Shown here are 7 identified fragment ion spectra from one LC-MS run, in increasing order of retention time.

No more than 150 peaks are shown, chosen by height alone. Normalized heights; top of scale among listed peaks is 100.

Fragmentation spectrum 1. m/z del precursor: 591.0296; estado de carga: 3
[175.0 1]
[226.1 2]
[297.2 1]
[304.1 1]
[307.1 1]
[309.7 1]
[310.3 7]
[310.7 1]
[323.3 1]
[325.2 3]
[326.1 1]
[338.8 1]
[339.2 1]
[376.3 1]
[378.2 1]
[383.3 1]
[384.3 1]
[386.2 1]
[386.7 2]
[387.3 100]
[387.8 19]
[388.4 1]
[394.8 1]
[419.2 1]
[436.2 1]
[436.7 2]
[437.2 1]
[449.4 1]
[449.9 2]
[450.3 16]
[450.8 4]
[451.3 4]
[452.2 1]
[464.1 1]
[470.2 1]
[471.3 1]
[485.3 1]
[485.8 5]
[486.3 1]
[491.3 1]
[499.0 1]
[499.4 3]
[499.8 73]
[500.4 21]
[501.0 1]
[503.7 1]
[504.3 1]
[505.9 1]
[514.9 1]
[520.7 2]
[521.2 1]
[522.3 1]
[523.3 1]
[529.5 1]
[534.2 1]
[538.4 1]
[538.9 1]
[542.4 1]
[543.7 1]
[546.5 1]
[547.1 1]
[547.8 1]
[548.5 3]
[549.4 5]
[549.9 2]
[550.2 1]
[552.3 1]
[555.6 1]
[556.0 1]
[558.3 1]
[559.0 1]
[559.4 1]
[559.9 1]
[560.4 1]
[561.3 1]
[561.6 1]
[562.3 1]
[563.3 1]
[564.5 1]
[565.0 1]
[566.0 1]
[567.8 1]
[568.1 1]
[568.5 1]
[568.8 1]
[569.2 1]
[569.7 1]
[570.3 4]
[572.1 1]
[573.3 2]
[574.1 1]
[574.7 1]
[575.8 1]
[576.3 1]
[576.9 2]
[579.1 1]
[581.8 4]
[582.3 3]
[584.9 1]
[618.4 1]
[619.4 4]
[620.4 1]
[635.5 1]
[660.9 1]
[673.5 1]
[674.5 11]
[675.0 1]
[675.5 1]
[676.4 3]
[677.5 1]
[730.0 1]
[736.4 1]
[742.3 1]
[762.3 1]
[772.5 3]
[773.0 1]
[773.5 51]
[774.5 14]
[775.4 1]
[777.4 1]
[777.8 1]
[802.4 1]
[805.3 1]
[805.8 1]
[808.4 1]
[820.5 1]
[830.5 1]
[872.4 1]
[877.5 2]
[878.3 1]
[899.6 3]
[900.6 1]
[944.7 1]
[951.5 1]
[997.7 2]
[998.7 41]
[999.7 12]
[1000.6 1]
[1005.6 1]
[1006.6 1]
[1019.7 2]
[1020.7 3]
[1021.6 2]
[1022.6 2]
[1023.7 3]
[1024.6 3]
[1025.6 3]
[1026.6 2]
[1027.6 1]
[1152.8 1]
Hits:
1. (+304.21)-LAGQPQVPGPAK(+304.21) | 99%
Fragment annotation:
m/z 619.4: y3
m/z 310.3: y3++
m/z 676.4: y4
m/z 773.5: y5
m/z 387.3: y5++
m/z 549.4: y8++
m/z 674.5: b4
m/z 899.6: b6
m/z 450.3: b6++
m/z 998.7: b7
m/z 499.8: b7++
m/z 548.5: b8++
m/z 576.9: b9++
m/z 620.4: y3 iso1
m/z 677.5: y4 iso1
m/z 774.5: y5 iso1
m/z 900.6: b6 iso1
m/z 999.7: b7 iso1

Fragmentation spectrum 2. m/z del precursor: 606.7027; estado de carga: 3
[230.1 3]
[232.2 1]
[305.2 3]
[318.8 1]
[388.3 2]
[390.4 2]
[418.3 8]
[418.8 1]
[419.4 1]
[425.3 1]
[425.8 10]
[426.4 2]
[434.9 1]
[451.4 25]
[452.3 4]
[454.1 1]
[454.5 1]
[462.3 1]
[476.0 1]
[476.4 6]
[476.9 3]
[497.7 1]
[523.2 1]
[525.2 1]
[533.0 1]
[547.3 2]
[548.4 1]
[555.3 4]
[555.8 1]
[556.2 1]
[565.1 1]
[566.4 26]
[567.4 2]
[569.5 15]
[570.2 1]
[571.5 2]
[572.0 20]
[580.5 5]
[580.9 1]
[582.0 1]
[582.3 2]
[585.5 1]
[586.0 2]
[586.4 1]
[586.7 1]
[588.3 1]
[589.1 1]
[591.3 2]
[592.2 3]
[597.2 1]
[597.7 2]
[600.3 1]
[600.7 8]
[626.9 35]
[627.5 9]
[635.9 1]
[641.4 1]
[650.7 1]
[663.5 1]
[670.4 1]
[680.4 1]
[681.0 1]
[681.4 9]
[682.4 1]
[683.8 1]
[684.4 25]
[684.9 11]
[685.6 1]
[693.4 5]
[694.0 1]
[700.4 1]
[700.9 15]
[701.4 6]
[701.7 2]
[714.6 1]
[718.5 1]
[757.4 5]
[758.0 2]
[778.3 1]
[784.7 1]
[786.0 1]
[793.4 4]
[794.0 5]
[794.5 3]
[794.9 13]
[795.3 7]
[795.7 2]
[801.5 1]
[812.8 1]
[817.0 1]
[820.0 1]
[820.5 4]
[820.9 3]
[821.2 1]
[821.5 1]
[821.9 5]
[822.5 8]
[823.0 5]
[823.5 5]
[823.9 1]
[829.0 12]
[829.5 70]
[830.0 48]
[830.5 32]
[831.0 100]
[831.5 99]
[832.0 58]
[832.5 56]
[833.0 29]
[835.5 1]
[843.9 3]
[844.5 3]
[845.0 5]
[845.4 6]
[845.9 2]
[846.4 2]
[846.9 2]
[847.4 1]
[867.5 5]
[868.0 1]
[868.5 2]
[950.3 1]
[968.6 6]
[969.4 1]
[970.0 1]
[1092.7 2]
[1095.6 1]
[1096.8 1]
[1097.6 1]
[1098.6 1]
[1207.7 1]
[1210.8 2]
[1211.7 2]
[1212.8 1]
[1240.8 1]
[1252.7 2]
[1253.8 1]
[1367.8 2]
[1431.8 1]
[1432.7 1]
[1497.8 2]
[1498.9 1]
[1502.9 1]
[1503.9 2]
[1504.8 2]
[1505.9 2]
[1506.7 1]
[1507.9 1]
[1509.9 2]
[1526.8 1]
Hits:
1. (+304.21)-IK(+304.21)TWDDK(+304.21) | 99%
Fragment annotation:
m/z 451.4: y1
m/z 566.4: y2
m/z 681.4: y3
m/z 867.5: y4
m/z 968.6: y5
m/z 700.9: y6++
m/z 418.3: b1
m/z 569.5: b4++
m/z 626.9: b5++
m/z 684.4: b6++
m/z 425.8: b2++ or y4-NH3++
m/z 452.3: y1 iso1
m/z 567.4: y2 iso1
m/z 682.4: y3 iso1

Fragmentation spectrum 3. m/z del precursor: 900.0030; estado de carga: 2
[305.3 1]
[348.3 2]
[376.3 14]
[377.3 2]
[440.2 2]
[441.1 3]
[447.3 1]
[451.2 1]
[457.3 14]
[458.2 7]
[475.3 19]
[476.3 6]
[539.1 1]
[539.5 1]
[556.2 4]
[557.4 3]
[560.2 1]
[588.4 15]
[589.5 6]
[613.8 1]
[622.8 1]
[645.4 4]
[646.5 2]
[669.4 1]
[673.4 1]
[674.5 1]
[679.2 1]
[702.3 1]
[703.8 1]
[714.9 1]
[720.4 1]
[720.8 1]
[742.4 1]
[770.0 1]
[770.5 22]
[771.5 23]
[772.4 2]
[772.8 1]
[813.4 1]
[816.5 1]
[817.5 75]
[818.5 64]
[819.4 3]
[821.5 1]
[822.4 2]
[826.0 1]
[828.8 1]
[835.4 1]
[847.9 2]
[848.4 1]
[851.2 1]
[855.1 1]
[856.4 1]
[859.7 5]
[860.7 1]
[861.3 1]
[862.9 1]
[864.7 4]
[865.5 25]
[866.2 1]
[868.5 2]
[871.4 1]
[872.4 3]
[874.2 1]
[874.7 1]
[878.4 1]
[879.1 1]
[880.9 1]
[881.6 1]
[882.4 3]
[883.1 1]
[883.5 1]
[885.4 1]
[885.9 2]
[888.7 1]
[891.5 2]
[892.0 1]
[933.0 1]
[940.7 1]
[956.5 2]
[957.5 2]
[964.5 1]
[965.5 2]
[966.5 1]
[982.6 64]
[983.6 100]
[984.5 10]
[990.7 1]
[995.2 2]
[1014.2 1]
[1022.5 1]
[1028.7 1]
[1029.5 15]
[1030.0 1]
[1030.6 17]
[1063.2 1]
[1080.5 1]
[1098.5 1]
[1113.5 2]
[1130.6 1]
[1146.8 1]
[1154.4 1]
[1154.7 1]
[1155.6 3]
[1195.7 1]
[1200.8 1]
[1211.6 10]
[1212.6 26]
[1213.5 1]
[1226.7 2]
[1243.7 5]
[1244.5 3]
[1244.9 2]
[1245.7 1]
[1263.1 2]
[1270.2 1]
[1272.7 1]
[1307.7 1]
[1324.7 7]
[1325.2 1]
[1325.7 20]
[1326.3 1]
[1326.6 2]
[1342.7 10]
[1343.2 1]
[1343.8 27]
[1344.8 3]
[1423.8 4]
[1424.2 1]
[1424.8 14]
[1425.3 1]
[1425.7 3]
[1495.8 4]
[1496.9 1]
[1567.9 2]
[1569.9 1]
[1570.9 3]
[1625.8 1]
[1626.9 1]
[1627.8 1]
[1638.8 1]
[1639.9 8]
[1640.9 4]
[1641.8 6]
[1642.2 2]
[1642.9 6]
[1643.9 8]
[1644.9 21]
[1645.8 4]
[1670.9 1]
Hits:
1. (+304.21)-AVIGGDPDTIVPGQR | 99%
Fragment annotation:
m/z 457.3: y4
m/z 556.2: y5
m/z 770.5: y7
m/z 982.6: y9
m/z 1211.6: y12
m/z 1423.8: y14
m/z 376.3: b1
m/z 475.3: b2
m/z 588.4: b3
m/z 645.4: b4
m/z 817.5: b6
m/z 1029.5: b8
m/z 1243.7: b10
m/z 1342.7: b11
m/z 440.2: y4-NH3
m/z 965.5: y9-NH3
m/z 348.3: a1
m/z 377.3: b1 iso1
m/z 476.3: b2 iso1
m/z 589.5: b3 iso1
m/z 966.5: y9-NH3 iso1
m/z 1244.5: b10 iso1

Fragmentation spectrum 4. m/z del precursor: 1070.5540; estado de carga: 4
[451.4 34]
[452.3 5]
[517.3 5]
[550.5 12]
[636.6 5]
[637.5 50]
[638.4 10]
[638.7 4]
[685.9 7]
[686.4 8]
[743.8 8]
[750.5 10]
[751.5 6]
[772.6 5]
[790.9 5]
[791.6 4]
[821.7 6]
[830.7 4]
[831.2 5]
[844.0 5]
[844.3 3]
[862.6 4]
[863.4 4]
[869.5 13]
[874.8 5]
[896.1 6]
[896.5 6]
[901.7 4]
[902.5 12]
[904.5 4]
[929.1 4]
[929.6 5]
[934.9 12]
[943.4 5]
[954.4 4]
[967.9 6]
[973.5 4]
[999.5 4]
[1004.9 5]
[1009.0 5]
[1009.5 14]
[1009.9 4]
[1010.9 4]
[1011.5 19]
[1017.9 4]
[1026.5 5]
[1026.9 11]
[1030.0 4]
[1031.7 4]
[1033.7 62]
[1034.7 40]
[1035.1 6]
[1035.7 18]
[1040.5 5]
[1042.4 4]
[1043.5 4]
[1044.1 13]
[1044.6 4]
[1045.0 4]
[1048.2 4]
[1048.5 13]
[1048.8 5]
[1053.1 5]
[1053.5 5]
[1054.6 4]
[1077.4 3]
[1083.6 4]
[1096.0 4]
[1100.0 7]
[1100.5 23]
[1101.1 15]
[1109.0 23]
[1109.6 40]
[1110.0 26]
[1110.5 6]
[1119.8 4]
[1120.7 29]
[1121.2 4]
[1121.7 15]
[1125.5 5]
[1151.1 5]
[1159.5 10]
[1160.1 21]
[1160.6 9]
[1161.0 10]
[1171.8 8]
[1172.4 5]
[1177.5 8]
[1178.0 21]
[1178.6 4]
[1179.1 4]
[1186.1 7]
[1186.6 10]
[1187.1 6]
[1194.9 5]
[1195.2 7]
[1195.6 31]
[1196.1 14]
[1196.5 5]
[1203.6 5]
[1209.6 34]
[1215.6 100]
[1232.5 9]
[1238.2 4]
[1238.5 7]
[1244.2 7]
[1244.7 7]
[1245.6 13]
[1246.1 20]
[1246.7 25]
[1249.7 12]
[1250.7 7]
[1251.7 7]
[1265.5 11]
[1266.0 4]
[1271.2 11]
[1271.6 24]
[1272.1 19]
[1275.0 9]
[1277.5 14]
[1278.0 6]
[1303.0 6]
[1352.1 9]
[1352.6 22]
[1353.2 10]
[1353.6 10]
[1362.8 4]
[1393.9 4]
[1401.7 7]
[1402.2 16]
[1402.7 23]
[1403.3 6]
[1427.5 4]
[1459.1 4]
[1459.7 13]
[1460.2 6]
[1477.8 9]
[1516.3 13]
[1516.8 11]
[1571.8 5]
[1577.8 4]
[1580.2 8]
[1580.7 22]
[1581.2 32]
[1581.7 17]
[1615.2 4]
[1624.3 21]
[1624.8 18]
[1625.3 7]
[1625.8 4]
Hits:
1. (+304.21)-DVVLTAAHC(+57.02)VDGSGDNTSITATGGVVDLESPDAISVK(+304.21) | 99%
Fragment annotation:
m/z 451.4: y1
m/z 550.5: y2
m/z 637.5: y3
m/z 750.5: y4
m/z 1033.7: y7
m/z 1120.7: y8
m/z 1249.7: y9
m/z 1362.8: y10
m/z 1477.8: y11
m/z 1271.6: b9
m/z 1109.0: b19++
m/z 1159.5: b20++
m/z 1195.6: b21++
m/z 1245.6: b22++
m/z 1352.1: b25++
m/z 1401.7: b26++
m/z 452.3: y1 iso1
m/z 638.4: y3 iso1
m/z 1034.7: y7 iso1
m/z 1250.7: y9 iso1

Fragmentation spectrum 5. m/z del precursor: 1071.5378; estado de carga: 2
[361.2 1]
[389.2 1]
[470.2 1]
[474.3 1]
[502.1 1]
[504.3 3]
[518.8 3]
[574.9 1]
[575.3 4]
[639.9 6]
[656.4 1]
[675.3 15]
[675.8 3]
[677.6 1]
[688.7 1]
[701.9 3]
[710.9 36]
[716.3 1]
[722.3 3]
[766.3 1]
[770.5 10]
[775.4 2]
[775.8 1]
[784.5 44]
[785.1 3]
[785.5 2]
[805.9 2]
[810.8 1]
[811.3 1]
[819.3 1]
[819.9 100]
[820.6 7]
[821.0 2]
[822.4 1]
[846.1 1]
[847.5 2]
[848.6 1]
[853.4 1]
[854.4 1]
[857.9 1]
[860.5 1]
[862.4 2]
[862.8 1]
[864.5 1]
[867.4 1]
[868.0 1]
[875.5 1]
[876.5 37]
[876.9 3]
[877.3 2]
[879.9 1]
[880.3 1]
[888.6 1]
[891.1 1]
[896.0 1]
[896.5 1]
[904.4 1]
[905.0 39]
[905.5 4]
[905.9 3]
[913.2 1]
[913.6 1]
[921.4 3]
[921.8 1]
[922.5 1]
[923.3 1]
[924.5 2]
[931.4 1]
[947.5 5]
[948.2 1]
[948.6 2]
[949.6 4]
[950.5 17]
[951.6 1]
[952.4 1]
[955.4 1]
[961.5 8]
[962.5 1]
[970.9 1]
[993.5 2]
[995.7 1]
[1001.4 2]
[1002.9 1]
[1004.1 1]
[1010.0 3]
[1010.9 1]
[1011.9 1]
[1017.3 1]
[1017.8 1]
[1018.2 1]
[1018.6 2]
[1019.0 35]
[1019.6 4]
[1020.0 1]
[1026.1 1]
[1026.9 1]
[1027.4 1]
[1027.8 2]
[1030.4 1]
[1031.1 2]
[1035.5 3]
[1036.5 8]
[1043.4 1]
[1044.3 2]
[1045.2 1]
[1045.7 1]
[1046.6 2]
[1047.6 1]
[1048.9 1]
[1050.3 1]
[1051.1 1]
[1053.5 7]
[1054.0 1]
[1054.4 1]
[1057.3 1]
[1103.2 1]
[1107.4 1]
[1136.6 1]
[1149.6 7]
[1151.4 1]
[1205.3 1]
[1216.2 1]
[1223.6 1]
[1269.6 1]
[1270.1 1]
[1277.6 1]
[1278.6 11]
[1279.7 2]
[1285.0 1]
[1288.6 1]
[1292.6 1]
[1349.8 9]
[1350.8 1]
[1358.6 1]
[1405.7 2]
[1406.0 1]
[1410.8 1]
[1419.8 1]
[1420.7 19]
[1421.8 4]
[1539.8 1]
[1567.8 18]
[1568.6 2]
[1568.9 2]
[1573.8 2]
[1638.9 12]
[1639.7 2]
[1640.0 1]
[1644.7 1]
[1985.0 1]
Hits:
1. (+304.21)-TYSQHDLEAAFAIGLDS | 99%
Fragment annotation:
m/z 504.3: y5
m/z 575.3: y6
m/z 722.3: y7
m/z 993.5: y10
m/z 784.5: b4
m/z 921.4: b5
m/z 1036.5: b6
m/z 1149.6: b7
m/z 1278.6: b8
m/z 639.9: b8++
m/z 1349.8: b9
m/z 675.3: b9++
m/z 1420.7: b10
m/z 710.9: b10++
m/z 1567.8: b11
m/z 1638.9: b12
m/z 819.9: b12++
m/z 876.5: b13++
m/z 905.0: b14++
m/z 961.5: b15++
m/z 1019.0: b16++
m/z 775.4: y8-H2O
m/z 1018.6: b6-H2O
m/z 1019.6: b6-NH3
m/z 1279.7: b8 iso1
m/z 1350.8: b9 iso1
m/z 1421.8: b10 iso1

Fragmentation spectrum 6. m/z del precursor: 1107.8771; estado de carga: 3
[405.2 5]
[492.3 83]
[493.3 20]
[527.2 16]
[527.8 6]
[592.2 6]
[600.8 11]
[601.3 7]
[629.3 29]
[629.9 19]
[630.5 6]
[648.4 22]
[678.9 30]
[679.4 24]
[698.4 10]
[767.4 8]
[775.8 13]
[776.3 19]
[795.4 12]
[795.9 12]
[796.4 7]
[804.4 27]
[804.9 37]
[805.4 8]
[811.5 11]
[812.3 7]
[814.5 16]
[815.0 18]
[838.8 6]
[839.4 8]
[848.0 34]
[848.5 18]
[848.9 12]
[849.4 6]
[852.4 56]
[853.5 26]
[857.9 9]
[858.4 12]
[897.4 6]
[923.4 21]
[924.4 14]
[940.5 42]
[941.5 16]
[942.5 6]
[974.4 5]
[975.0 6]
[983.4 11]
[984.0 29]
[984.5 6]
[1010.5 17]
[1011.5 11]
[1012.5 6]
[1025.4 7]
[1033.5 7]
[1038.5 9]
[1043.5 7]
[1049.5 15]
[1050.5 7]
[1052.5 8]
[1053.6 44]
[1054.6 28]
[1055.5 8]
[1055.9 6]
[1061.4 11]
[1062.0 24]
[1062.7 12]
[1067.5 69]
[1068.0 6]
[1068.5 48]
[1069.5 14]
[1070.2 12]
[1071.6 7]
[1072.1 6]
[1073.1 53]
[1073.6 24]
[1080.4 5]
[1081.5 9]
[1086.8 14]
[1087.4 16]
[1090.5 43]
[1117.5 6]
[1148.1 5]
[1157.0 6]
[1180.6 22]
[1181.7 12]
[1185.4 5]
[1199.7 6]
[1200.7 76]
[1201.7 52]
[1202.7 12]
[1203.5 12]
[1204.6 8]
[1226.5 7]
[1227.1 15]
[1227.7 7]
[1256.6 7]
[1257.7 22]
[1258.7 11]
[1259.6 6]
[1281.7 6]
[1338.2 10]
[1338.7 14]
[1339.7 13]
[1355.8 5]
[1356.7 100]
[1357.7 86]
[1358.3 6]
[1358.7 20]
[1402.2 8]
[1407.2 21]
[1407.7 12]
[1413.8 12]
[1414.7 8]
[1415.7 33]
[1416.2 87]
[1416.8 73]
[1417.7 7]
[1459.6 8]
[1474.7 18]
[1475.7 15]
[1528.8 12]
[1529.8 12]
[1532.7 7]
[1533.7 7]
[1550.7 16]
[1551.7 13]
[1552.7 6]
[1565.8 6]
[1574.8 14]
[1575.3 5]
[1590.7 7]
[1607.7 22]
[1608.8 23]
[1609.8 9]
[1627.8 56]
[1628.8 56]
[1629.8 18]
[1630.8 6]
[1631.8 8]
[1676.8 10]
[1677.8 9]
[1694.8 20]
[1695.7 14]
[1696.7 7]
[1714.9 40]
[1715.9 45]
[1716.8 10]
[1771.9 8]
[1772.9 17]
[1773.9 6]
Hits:
1. (+304.21)-ETYLELFGVGDVSGPDGTLGSAGM(+15.99)GVSTER | 99%
Fragment annotation:
m/z 405.2: y3
m/z 492.3: y4
m/z 648.4: y6
m/z 795.4: y7
m/z 852.4: y8
m/z 923.4: y9
m/z 1010.5: y10
m/z 1067.5: y11
m/z 1180.6: y12
m/z 1281.7: y13
m/z 1338.7: y14
m/z 1550.7: y16
m/z 776.3: y16++
m/z 1607.7: y17
m/z 804.4: y17++
m/z 1694.8: y18
m/z 848.0: y18++
m/z 897.4: y19++
m/z 1061.4: y23++
m/z 698.4: b3
m/z 811.5: b4
m/z 940.5: b5
m/z 1053.6: b6
m/z 1200.7: b7
m/z 1257.7: b8
m/z 1356.7: b9
m/z 1413.8: b10
m/z 1528.8: b11
m/z 1627.8: b12
m/z 1714.9: b13
m/z 1771.9: b14
m/z 1071.6: b18++
m/z 1415.7: b26++
m/z 1049.5: y11-H2O
m/z 1532.7: y16-H2O
m/z 1590.7: y17-NH3
m/z 1676.8: y18-H2O
m/z 974.4: y21-H2O++
m/z 1052.5: y23-H2O++
m/z 1062.7: b18-H2O++
m/z 493.3: y4 iso1
m/z 812.3: b4 iso1
m/z 853.5: y8 iso1
m/z 924.4: y9 iso1
m/z 941.5: b5 iso1
m/z 1011.5: y10 iso1
m/z 1054.6: b6 iso1
m/z 1181.7: y12 iso1
m/z 1201.7: b7 iso1
m/z 1258.7: b8 iso1
m/z 1339.7: y14 iso1
m/z 1357.7: b9 iso1
m/z 1414.7: b10 iso1
m/z 1529.8: b11 iso1
m/z 1551.7: y16 iso1
m/z 1608.8: y17 iso1
m/z 1628.8: b12 iso1
m/z 1677.8: y18-H2O iso1
m/z 1695.7: y18 iso1
m/z 1715.9: b13 iso1

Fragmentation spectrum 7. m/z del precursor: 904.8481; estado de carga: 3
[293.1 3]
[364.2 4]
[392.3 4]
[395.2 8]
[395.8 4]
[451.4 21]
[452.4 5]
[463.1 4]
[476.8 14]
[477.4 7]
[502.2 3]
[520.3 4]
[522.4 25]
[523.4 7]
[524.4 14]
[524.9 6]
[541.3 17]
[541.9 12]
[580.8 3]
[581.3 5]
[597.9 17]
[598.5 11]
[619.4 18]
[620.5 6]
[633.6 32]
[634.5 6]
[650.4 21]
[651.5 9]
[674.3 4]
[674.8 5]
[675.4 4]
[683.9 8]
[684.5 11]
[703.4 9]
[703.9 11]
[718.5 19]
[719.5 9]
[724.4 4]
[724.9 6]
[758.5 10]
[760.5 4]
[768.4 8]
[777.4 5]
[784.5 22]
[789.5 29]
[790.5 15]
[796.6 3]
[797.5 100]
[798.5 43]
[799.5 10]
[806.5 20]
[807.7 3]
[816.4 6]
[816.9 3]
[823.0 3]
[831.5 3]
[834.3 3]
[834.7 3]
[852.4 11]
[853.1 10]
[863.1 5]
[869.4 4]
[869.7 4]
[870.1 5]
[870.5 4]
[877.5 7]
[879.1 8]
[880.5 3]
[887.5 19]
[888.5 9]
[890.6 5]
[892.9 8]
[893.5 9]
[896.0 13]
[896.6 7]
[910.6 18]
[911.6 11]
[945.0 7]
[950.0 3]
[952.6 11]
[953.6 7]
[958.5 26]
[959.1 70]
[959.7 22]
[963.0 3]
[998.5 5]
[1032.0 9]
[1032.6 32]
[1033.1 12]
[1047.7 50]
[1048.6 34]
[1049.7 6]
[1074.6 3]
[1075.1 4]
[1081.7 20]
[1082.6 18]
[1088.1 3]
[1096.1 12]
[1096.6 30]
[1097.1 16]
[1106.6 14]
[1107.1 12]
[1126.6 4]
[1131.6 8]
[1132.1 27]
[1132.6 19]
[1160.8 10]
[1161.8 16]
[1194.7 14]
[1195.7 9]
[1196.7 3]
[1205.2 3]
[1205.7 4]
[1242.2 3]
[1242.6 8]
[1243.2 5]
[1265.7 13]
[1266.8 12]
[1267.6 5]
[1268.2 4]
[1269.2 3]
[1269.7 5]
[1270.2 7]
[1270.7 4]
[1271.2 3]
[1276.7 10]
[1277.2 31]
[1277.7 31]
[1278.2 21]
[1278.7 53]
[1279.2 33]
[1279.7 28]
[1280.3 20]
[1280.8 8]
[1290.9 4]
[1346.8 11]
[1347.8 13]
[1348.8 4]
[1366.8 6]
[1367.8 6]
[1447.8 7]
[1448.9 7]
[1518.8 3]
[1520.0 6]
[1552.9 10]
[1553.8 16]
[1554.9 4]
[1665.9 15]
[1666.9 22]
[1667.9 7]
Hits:
1. (+304.21)-SAGVVAYELATGEIHIFQAK(+304.21) | 99%
Fragment annotation:
m/z 451.4: y1
m/z 522.4: y2
m/z 650.4: y3
m/z 797.5: y4
m/z 910.6: y5
m/z 524.4: y6++
m/z 1160.8: y7
m/z 1346.8: y9
m/z 1447.8: y10
m/z 724.4: y10++
m/z 1518.8: y11
m/z 1097.1: y17++
m/z 392.3: b1
m/z 520.3: b3
m/z 619.4: b4
m/z 718.5: b5
m/z 789.5: b6
m/z 952.6: b7
m/z 1081.7: b8
m/z 1194.7: b9
m/z 1265.7: b10
m/z 633.6: b10++
m/z 1366.8: b11
m/z 1552.9: b13
m/z 1665.9: b14
m/z 958.5: b16++
m/z 1032.6: b17++
m/z 1096.1: b18++
m/z 1131.6: b19++
m/z 703.4: b12-H2O++
m/z 364.2: a1
m/z 1047.7: y6 or y16++
m/z 452.4: y1 iso1
m/z 523.4: y2 iso1
m/z 620.5: b4 iso1
m/z 651.5: y3 iso1
m/z 719.5: b5 iso1
m/z 790.5: b6 iso1
m/z 798.5: y4 iso1
m/z 911.6: y5 iso1
m/z 1195.7: b9 iso1
m/z 1266.8: b10 iso1
m/z 1367.8: b11 iso1
m/z 1448.9: y10 iso1

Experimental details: In terms of species, the sample is from Streptomyces formicae. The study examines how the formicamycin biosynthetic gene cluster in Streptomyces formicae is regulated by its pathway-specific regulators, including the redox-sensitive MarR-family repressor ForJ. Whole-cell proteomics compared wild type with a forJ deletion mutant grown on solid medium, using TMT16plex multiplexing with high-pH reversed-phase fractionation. Experimental condition: material: whole-cell biomass; medium: SFM agar; time: 5 days growth. Proteins were proteolysed with trypsin. Fragmentation: CID; instrument: Orbitrap Eclipse. MS2 resolution: low (0.5 m/z tolerance).